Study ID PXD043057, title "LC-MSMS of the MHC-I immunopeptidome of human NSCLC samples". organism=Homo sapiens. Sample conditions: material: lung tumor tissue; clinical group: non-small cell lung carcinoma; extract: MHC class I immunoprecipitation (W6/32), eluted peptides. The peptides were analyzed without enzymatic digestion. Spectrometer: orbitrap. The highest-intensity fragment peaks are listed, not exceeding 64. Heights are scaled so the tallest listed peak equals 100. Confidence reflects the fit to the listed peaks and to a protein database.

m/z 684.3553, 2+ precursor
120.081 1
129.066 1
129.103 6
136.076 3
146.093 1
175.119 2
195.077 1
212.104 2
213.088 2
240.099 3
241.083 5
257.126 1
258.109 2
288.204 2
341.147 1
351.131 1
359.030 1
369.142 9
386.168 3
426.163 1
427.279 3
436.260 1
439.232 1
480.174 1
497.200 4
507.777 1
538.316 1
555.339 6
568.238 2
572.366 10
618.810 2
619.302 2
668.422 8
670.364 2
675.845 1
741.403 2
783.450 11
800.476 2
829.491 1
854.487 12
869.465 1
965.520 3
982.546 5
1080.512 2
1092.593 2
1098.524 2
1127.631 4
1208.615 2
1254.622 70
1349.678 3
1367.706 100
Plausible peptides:
* [-17.0265]-QEQQADLQRRL | 99%
Modifications: cyclisation to pyroglutamate on the N-terminus; Precursor mass error: +0.5 ppm; Explained intensity: 62%; Bonds covered: 7 of 10; Precursor neutral mass: 1366.696 Da
Annotated peaks:
- 213.088: a2
- 241.083: b2
- 288.204: y2
- 341.147: a3
- 351.131: b3-H2O
- 369.142: b3
- 386.168: EQQ internal
- 427.279: y3-NH3
- 436.260: y7(2+)
- 480.174: b4-NH3
- 497.200: b4
- 555.339: y4-NH3
- 568.238: b5
- 572.366: y4
- 618.810: b10(2+)
- 668.422: y5-NH3
- 675.845: parent-NH3(2+)
- 783.450: y6-NH3
- 800.476: y6
- 854.487: y7-NH3
- 982.546: y8-NH3
- 1080.512: b9
- 1127.631: y9
- 1367.706: parent